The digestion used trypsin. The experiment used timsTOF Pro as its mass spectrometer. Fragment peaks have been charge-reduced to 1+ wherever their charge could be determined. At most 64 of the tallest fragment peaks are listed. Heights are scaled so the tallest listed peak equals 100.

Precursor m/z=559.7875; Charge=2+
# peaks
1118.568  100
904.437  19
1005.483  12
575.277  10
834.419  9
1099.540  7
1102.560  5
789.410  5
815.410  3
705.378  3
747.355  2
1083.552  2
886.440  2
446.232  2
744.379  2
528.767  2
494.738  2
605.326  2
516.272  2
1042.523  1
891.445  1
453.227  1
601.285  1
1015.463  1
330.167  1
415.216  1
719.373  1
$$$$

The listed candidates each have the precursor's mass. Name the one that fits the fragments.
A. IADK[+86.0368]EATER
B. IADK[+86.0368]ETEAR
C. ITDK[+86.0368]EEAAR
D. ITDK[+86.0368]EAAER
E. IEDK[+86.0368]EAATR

The answer is D, ITDK[+86.0368]EAAER.

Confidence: good, 90%
Peak identities: 1118.568 -> precursor, 904.437 -> y7, 1005.483 -> y8, 575.277 -> y5, 789.410 -> y6, 815.410 -> b7, 446.232 -> y4, 744.379 -> b6, 494.738 -> y8-NH3^2+, 330.167 -> b3, 415.216 -> internal K[+86.0368]EA